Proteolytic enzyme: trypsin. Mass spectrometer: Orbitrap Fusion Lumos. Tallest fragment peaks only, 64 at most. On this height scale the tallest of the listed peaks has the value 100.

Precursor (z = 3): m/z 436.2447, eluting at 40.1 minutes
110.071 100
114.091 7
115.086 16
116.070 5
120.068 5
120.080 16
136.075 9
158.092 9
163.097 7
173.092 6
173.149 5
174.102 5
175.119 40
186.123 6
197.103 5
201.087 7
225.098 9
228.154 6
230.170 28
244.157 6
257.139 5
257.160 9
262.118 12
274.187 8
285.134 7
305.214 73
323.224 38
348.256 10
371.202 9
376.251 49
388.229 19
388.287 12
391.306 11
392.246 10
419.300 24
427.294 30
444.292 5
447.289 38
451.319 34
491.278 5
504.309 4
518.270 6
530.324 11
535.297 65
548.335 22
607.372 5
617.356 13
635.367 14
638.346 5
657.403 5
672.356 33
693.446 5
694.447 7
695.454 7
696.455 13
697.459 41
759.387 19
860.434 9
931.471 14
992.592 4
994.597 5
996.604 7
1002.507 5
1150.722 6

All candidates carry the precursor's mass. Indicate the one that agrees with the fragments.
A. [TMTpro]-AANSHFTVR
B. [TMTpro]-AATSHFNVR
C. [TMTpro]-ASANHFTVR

[TMTpro]-AATSHFNVR, candidate B.

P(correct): 0.99
Fragment ions: {"Imm-H": 110.071, "Imm-F": 120.080, "y1-NH3": 158.092, "internal-AT": 173.092, "y1": 175.119, "internal-SH-CO": 197.103, "internal-SH": 225.098, "internal-HF-CO": 257.139, "y2-NH3": 257.160, "internal-FN": 262.118, "y2": 274.187, "internal-HF": 285.134, "cleaved tag": 305.214, "a1": 348.256, "y3-NH3": 371.202, "b1": 376.251, "y3": 388.229, "b2": 447.289, "y4-NH3": 518.270, "b3-H2O": 530.324, "y4": 535.297, "b3": 548.335, "a4": 607.372, "b4-H2O": 617.356, "b4": 635.367, "y5": 672.356, "y6": 759.387, "y7": 860.434, "y8": 931.471}